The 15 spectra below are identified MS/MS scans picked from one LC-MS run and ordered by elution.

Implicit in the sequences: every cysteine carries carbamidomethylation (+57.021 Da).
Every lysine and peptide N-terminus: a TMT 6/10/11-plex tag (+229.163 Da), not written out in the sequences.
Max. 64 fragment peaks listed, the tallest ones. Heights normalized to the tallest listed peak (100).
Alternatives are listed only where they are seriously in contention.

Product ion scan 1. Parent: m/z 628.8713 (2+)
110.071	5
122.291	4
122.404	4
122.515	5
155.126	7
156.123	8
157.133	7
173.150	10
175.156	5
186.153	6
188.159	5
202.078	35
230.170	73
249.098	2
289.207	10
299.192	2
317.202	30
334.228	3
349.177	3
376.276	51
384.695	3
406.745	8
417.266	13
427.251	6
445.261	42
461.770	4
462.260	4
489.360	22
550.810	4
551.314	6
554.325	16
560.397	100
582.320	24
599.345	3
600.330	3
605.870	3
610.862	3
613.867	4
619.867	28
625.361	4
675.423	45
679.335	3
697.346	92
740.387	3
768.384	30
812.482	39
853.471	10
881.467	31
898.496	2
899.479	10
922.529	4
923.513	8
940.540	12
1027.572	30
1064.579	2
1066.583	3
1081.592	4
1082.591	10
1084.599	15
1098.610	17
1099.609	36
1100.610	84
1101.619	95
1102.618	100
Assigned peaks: y3 560.397 | b4 697.346 | whole tag 230.170 | y1 376.276 | y4 675.423 | b2 445.261 | y5 812.482 | b6 881.467 | b5 768.384 | b1 317.202 | precursor-H2O²⁺ 619.867 | b3 582.320 | y2 489.360 | a3 554.325 | a2 417.266 | y6 940.540 | a1 289.207 | a6 853.471 | y5²⁺ 406.745 | y6-NH3 923.513 | b2-H2O 427.251 | imm H 110.071 | y6-H2O 922.529 | y6-H2O²⁺ 461.770 | y6-NH3²⁺ 462.260 | b5²⁺ 384.695 | b4-H2O 679.335 | b4²⁺ 349.177 | a5 740.387
ID: SQHDALK (high)
Precursor mass error: -0.8 ppm
Bonds covered: 6 of 6

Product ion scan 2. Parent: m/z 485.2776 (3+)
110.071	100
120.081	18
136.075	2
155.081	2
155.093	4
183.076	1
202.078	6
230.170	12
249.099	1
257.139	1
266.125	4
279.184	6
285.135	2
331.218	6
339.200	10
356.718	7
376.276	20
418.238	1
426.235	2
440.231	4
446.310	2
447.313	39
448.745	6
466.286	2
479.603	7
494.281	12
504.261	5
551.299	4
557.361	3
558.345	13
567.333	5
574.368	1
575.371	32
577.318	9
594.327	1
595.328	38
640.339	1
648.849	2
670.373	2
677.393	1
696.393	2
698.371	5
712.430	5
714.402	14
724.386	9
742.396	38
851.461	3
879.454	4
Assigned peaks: imm H 110.071 | y2 447.313 | b4 742.396 | b3 595.328 | y3 575.371 | y1 376.276 | imm F 120.081 | a4 714.402 | y3-NH3 558.345 | b2 494.281 | whole tag 230.170 | b4-H2O 724.386 | b3-H2O 577.318 | precursor-NH3³⁺ 479.603 | y4²⁺ 356.718 | b1 331.218 | y4 712.430 | a3 567.333 | b6²⁺ 504.261 | b5²⁺ 440.231 | b5 879.454 | HQ internal 266.125 | y3-H2O 557.361 | a5 851.461 | a2 466.286 | imm Y 136.075 | FH internal 285.135 | FH-CO internal 257.139
ID: TYTFHQAK (high)
Precursor mass error: -1.5 ppm
Bonds covered: 7 of 7

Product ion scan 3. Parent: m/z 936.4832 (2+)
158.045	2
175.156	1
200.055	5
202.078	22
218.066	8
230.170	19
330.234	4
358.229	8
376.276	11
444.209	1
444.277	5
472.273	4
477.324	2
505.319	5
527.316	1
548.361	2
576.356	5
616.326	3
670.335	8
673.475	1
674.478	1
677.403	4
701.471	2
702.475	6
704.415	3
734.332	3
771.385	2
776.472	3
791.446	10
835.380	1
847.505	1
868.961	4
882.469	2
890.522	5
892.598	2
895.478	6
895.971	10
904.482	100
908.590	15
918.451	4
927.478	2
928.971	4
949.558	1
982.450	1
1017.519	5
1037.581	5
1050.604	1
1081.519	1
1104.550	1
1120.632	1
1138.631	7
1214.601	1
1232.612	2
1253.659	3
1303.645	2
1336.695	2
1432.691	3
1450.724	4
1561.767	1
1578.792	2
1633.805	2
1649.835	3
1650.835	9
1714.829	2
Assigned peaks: precursor-CH4SO²⁺ 904.482 | whole tag 230.170 | y1 376.276 | y5 791.446 | b4-CH4SO 670.335 | b1 358.229 | y8 1138.631 | b7-CH4SO 1017.519 | a2 444.277 | y3 576.356 | y7 1037.581 | y2 505.319 | y6 890.522 | b6-CH4SO 918.451 | a1 330.234 | b2 472.273 | b4 734.332 | b11-CH4SO 1432.691 | y9 1253.659 | y4 704.415 | b9-CH4SO 1232.612 | precursor-H2O²⁺ 927.478 | y10-CH4SO 1336.695 | b10-CH4SO 1303.645 | b5-CH4SO 771.385 | b6 982.450 | b7 1081.519 | b8-CH4SO 1104.550 | b5 835.380
ID: QNM[+15.9949]DTFVSQAEK (high)
Precursor mass error: +1.0 ppm
Bonds covered: 11 of 11

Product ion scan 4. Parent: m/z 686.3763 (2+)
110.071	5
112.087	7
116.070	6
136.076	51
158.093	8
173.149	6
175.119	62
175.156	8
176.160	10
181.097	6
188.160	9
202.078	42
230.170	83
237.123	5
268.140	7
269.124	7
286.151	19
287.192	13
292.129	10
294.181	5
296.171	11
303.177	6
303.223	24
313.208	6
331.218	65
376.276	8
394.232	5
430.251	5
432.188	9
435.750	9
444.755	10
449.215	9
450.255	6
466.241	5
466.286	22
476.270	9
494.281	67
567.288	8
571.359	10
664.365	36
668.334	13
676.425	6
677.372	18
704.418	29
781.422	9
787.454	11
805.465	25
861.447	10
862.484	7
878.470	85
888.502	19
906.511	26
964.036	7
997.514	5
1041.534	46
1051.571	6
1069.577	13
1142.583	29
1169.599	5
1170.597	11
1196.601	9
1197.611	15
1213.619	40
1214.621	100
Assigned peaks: y7 878.470 | whole tag 230.170 | b2 494.281 | b1 331.218 | y1 175.119 | imm Y 136.076 | y8 1041.534 | b4 704.418 | b6 906.511 | b5 805.465 | a1 303.223 | a2 466.286 | b6-H2O 888.502 | y2-NH3 286.151 | precursor-H2O²⁺ 677.372 | y5 668.334 | b7 1069.577 | b5-H2O 787.454 | YQ internal 292.129 | y7-NH3 861.447 | y6 781.422 | b2-H2O 476.270 | y3-NH3 449.215 | y4 567.288 | y1-NH3 158.093 | imm R-NH3 112.087 | a4 676.425 | y2 303.177 | b7-H2O 1051.571 | y3 466.241
ID: TYPLTTYQR (high)
Precursor mass error: -1.2 ppm
Bonds covered: 8 of 8

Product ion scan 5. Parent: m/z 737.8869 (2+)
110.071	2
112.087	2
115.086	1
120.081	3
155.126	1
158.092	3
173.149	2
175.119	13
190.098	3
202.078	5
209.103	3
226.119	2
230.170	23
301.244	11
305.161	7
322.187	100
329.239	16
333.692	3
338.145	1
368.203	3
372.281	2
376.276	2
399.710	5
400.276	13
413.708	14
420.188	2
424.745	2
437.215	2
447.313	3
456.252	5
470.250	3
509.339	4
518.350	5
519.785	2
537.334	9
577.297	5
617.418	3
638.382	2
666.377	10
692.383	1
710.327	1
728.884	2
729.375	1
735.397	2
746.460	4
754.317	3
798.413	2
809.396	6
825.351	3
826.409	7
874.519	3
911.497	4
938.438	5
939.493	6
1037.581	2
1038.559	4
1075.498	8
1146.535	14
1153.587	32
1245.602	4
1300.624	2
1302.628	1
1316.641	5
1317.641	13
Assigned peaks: y2 322.187 | b8 1153.587 | whole tag 230.170 | b1 329.239 | y9 1146.535 | b5²⁺ 413.708 | b2 400.276 | y1 175.119 | a1 301.244 | b4 666.377 | b3 537.334 | y8 1075.498 | b5 826.409 | y2-NH3 305.161 | y6 809.396 | b6 939.493 | b8²⁺ 577.297 | y7 938.438 | b7 1038.559 | a3 509.339 | a6 911.497 | imm F 120.081 | b6²⁺ 470.250 | y1-NH3 158.092 | AH internal 209.103 | y3 437.215 | a5 798.413 | imm H 110.071 | a2 372.281 | y3-NH3 420.188 | a4 638.382 | precursor-H2O²⁺ 728.884 | imm R-NH3 112.087 | b7²⁺ 519.785 | precursor-NH3²⁺ 729.375 | AHE internal 338.145
ID: VAHECIVDFR (high)
Precursor mass error: -0.6 ppm
Bonds covered: 9 of 9

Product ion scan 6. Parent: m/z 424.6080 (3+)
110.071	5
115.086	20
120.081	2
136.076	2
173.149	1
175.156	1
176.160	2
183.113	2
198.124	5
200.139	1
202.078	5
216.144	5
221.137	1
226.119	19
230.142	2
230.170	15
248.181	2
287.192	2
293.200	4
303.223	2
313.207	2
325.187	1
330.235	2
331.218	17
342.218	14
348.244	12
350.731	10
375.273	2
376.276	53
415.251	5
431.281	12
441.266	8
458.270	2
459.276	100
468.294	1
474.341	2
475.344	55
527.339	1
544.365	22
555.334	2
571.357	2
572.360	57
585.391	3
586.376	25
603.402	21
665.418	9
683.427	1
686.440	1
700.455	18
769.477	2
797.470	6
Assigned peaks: b2 459.276 | b3 572.360 | y2 475.344 | y1 376.276 | y3-NH3 586.376 | a3 544.365 | y3 603.402 | PQ internal 226.119 | y4 700.455 | b1 331.218 | whole tag 230.170 | y4-NH3²⁺ 342.218 | a2 431.281 | y4²⁺ 350.731 | b2-H2O 441.266 | b5 797.470 | PQ-CO internal 198.124 | y3-H2O 585.391 | a5 769.477 | a1 303.223 | b3-NH3 555.334 | y4-NH3 683.427 | PQV internal 325.187
ID: TQLPQVK (high)
Precursor mass error: +0.6 ppm
Bonds covered: 6 of 6

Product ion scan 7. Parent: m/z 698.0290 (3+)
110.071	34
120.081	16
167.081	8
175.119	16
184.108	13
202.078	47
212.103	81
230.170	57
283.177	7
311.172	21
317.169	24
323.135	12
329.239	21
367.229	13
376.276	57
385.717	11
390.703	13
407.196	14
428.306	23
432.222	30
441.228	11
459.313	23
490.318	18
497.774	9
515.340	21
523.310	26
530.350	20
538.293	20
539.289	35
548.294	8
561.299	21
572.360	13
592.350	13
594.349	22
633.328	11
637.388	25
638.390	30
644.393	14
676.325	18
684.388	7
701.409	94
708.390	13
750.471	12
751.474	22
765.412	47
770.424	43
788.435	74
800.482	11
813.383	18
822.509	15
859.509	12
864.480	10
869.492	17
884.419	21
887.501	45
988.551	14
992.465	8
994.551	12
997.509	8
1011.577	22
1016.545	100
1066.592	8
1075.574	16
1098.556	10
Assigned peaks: whole tag 230.170 | b7-H2O²⁺ 539.289 | imm H 110.071 | b5-H2O²⁺ 432.222 | b3²⁺ 317.169 | y5 561.299 | y8 884.419 | y7 813.383 | y6 676.325 | imm F 120.081 | y1 175.119 | y7²⁺ 407.196 | b1 367.229 | b4²⁺ 390.703 | b3 633.328 | b5²⁺ 441.228 | y10 1098.556 | b6²⁺ 497.774 | y9 997.509 | b7²⁺ 548.294
ID: HHEFTLTLAHDTLGDR (high)
Precursor mass error: -2.3 ppm
Bonds covered: 11 of 15

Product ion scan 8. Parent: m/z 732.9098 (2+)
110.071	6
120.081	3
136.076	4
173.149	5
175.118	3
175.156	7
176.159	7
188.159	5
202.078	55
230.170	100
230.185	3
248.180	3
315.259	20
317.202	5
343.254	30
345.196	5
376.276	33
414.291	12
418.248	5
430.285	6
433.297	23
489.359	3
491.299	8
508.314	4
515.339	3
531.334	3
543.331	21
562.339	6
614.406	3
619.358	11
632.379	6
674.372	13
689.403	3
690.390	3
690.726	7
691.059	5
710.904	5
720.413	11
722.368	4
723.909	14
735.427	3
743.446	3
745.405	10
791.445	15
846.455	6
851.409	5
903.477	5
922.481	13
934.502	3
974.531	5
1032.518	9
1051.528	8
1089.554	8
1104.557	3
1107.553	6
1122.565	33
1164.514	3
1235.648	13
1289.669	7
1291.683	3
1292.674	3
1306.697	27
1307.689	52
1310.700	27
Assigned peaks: whole tag 230.170 | y9 1122.565 | y1 376.276 | b1 343.254 | y2 433.297 | b3 543.331 | a1 315.259 | y6 791.445 | precursor-H2O²⁺ 723.909 | y7 922.481 | b4 674.372 | b2 414.291 | y5 720.413 | y4 619.358 | b5 745.405 | b8 1032.518 | b9 1089.554 | y8 1051.528 | y3 562.339 | b6 846.455 | b7 903.477 | a3 515.339 | y9-H2O 1104.557
ID: IAEMATGEGK (high)
Precursor mass error: -0.6 ppm
Bonds covered: 9 of 9

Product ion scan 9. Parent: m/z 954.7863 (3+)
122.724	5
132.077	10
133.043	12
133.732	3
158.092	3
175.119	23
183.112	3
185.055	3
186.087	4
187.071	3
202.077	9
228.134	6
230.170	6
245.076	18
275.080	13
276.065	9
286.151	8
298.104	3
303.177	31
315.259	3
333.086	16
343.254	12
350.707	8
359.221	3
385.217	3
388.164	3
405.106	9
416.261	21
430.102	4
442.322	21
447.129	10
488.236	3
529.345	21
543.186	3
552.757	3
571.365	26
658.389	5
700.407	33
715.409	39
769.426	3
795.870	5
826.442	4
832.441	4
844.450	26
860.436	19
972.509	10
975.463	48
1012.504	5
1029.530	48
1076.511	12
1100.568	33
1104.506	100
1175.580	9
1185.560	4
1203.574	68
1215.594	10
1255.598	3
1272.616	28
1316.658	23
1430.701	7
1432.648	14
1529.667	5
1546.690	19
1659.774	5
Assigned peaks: b7 1104.506 | b8 1203.574 | b6 975.463 | y9 1029.530 | y6 715.409 | y10 1100.568 | b4 700.407 | y2 303.177 | y12 1272.616 | b3 571.365 | y7 844.450 | b9 1316.658 | y1 175.119 | y3 416.261 | y4 529.345 | b2 442.322 | b5 860.436 | y14 1546.690 | DE internal 245.076 | CGD internal 333.086 | y13 1432.648 | NC internal 275.080 | a7 1076.511 | imm C(cam) 133.043 | b1 343.254 | y8 972.509 | NCGD internal 447.129 | y11 1215.594 | a8 1175.580 | ECD internal 405.106 | CD internal 276.065 | y2-NH3 286.151 | b10 1430.701 | whole tag 230.170 | IN internal 228.134 | y14-NH3 1529.667 | y5 658.389 | y9-NH3 1012.504 | y15 1659.774 | y7-H2O 826.442 | a5 832.441 | b8-H2O 1185.560 | GQ internal 186.087 | DA internal 187.071 | INC internal 388.164 | a1 315.259 | y12-NH3 1255.598 | y1-NH3 158.092
ID: LVEECDEVINCGDAGQEGELIQR (high)
Precursor mass error: -0.1 ppm
Bonds covered: 22 of 22

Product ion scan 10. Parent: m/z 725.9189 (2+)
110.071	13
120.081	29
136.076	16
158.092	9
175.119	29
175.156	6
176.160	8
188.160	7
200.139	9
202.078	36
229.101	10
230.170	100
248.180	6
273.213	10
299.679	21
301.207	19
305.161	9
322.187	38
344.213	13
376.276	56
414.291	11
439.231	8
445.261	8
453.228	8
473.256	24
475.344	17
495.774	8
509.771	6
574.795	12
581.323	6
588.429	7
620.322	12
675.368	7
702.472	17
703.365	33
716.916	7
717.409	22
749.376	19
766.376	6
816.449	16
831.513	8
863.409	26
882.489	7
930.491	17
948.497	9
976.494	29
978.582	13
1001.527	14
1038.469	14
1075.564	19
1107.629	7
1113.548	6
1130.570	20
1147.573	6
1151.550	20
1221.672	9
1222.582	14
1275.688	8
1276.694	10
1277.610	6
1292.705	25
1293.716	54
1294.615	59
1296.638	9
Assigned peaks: whole tag 230.170 | y1 376.276 | b6 976.494 | imm F 120.081 | b5 863.409 | b2 473.256 | precursor-NH3²⁺ 717.409 | b7 1075.564 | y2 475.344 | y4 702.472 | b1 344.213 | y6 978.582 | b3 620.322 | a6 948.497 | y5 831.513 | a2 445.261 | y3 588.429 | y7 1107.629 | precursor-H2O²⁺ 716.916
ID: NEFENLVK (high)
Precursor mass error: -0.1 ppm
Bonds covered: 7 of 7
Probably mixed in: ALCEINAEFR/2 at m/z 726.38, with y1 175.119 | y2 322.187 | b2 414.291 | b4 703.365 | b5 816.449 | b6 930.491 | b7 1001.527 | y8 1038.469 | b8 1130.570 | y9 1151.550

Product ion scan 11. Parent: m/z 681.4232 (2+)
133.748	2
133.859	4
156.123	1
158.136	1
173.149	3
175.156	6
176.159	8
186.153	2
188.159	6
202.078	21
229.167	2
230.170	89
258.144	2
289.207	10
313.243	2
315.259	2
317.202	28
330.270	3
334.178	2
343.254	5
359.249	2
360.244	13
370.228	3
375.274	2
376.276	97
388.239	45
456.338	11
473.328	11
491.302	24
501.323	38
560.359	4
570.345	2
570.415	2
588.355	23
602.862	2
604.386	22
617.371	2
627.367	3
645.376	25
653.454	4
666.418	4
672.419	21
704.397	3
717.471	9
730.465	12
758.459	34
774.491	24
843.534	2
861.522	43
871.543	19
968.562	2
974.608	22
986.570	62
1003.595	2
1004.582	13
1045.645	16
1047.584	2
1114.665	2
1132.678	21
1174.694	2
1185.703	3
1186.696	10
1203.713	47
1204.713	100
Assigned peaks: y1 376.276 | whole tag 230.170 | b8 986.570 | b2 388.239 | y6 861.522 | b3 501.323 | b6 758.459 | b1 317.202 | b5 645.376 | y2 491.302 | y5 774.491 | b4 588.355 | y3 604.386 | y7 974.608 | precursor-H2O²⁺ 672.419 | b7 871.543 | y8 1045.645 | a2 360.244 | a6 730.465 | a3 473.328 | a1 289.207 | y4 717.471 | a4 560.359 | b2-H2O 370.228 | b5-H2O 627.367 | b4-H2O 570.345 | b8-H2O 968.562 | y1-NH3 359.249 | LSG internal 258.144
ID: SALSGLLDK (high)
Precursor mass error: -1.0 ppm
Bonds covered: 8 of 8

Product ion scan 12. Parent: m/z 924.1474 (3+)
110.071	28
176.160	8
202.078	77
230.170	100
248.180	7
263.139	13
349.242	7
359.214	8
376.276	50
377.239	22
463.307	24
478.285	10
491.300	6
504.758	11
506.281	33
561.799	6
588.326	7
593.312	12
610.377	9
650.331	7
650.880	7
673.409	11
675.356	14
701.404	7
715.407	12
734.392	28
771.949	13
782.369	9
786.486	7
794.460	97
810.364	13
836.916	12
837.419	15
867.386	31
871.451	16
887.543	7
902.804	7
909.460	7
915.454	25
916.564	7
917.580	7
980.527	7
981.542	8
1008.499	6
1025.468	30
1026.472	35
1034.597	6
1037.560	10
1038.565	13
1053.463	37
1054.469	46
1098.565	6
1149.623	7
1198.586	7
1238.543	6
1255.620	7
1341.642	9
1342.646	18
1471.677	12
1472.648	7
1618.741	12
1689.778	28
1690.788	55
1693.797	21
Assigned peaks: whole tag 230.170 | y1 376.276 | b2 506.281 | b4 734.392 | imm H 110.071 | b5 871.451 | b12²⁺ M+1 837.419 | b9²⁺ 675.356 | b12²⁺ 836.916 | b6²⁺ 504.758 | y4-CH4SO 673.409 | a2 478.285 | b1 359.214 | y6-CH4SO 887.543 | y5-CH4SO 786.486 | y2 491.300
ID: EFIDHHLLDAHDFTLM[+15.9949]VDK (high)
Precursor mass error: +0.1 ppm
Bonds covered: 9 of 18

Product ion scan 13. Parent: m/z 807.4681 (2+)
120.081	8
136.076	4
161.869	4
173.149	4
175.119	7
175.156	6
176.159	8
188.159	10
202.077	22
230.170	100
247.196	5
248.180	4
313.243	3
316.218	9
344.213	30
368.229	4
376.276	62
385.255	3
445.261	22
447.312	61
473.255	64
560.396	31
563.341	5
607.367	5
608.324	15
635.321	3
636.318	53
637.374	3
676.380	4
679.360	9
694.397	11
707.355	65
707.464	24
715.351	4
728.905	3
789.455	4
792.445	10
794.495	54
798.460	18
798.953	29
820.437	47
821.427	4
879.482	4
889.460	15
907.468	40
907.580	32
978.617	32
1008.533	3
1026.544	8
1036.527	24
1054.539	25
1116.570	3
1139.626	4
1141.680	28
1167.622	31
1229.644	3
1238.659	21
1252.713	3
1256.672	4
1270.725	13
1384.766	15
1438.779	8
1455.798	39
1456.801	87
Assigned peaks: whole tag 230.170 | b4 707.355 | b2 473.255 | y1 376.276 | y2 447.312 | y5 794.495 | b3 636.318 | b5 820.437 | b6 907.468 | y7 978.617 | y6 907.580 | b8 1167.622 | y3 560.396 | b1 344.213 | precursor-NH3²⁺ 798.953 | y8 1141.680 | b7 1054.539 | y4 707.464 | b7-H2O 1036.527 | a2 445.261 | b9 1238.659 | precursor-H2O²⁺ 798.460 | a3 608.324 | b6-H2O 889.460 | y9 1270.725 | a5 792.445 | a1 316.218 | a4 679.360 | imm F 120.081 | a7 1026.544 | a8 1139.626 | imm Y 136.076 | y9-H2O 1252.713
ID: NEYALSFLAK (high)
Precursor mass error: -0.9 ppm
Bonds covered: 9 of 9

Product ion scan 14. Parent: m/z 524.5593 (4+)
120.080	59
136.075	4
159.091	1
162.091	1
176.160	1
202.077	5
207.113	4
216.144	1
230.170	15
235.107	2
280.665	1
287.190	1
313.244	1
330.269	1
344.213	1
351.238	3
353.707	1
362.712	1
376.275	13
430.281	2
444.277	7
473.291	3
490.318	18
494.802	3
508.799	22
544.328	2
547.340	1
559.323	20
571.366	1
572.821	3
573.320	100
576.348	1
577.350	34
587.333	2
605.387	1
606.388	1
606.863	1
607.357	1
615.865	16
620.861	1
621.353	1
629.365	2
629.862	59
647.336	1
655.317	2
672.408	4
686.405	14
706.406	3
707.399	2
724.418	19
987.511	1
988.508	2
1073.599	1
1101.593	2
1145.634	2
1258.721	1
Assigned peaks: b5²⁺ 573.320 | b6²⁺ 629.862 | imm F 120.080 | y3 577.350 | b4²⁺ 508.799 | y4 724.418 | y2 490.318 | whole tag 230.170 | b7²⁺ 686.405 | y1 376.275 | b3²⁺ 444.277 | FS-CO internal 207.113 | y2-NH3 473.291 | b2²⁺ 351.238 | y4-H2O 706.406 | FS internal 235.107 | b5 1145.634 | b6 1258.721 | imm W 159.091 | y4²⁺ 362.712 | y4-H2O²⁺ 353.707 | y3-NH3²⁺ 280.665 | b6-H2O²⁺ 620.861 | b6-NH3²⁺ 621.353 | b1 344.213
ID: NKWEELIFSNK (high)
Precursor mass error: -0.1 ppm
Bonds covered: 10 of 10

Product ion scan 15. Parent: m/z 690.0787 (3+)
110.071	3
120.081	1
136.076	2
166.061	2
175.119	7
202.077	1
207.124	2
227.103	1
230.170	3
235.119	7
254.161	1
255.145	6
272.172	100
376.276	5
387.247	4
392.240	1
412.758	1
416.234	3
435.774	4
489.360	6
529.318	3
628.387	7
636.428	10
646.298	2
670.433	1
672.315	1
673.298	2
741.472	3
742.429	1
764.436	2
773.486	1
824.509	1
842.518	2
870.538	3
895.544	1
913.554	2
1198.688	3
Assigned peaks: y3 636.428 | b4 628.387 | y2 489.360 | y1 376.276 | y4²⁺ 387.247 | y5²⁺ 435.774 | imm H 110.071 | b5 741.472 | b3 529.318 | b10 1198.688 | y5 870.538 | b2 416.234 | whole tag 230.170 | b6 842.518 | b7 913.554 | y4 773.486 | imm F 120.081 | b6-H2O 824.509 | b7-H2O 895.544
ID: ADIVITALGDPHFLK (high)
Precursor mass error: +0.4 ppm
Bonds covered: 11 of 14

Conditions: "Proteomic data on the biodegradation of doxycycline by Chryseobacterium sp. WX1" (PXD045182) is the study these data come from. organism=Chryseobacterium sp. P567. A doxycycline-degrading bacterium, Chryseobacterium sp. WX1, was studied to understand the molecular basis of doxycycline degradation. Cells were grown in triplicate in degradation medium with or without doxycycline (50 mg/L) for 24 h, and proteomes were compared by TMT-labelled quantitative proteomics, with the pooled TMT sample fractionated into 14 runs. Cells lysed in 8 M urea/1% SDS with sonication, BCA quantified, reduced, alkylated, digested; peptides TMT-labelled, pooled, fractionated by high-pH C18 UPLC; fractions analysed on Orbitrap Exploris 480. Experimental condition: strain: WX1; material: cells; time: 24 h; medium: doxycycline degradation medium. Proteolytic enzyme: trypsin. The instrument in this experiment was Orbitrap Exploris 480; ions were fragmented by HCD.